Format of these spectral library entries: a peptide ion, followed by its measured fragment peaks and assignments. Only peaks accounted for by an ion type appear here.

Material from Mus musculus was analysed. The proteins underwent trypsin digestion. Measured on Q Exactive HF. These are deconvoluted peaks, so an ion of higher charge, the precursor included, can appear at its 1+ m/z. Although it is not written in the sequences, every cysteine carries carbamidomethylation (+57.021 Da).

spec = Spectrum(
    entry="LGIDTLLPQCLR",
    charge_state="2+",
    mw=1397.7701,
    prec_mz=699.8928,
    ms2=[(101.071,0.17,"Imm-Q"),(171.113,0.03,"b2"),(175.119,0.12,"y1"),(229.119,0.02,"int. ID"),(286.140,0.03,"int. GID"),(288.203,0.06,"y2"),(312.155,0.05,"int. IDT-18"),(330.165,0.04,"int. IDT"),(399.225,0.02,"b4"),(500.272,0.03,"b5"),(613.355,0.03,"b6"),(673.345,1.00,"y5"),(786.430,0.26,"y6"),(899.513,0.13,"y7"),(1000.558,0.05,"y8"),(1115.590,0.09,"y9")]
)
Reliability: 99%

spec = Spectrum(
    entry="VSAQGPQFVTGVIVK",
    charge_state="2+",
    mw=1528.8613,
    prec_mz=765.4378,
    ms2=[(101.072,0.27,"Imm-Q"),(120.081,0.13,"Imm-F"),(129.103,0.15,"y1-18"),(130.087,0.09,"y1-17"),(147.113,0.28,"y1"),(169.098,0.07,"b2-18"),(187.108,0.16,"b2"),(240.135,0.20,"b3-18"),(246.182,0.27,"y2"),(258.146,1.00,"b3"),(287.136,0.05,"int. SAQ"),(359.266,0.07,"y3"),(386.204,0.03,"b4"),(544.331,0.05,"y10^2+"),(616.405,0.07,"y6"),(715.472,0.04,"y7"),(862.542,0.13,"y8"),(1087.653,0.29,"y10"),(1144.675,0.36,"y11")]
)
Reliability: 99%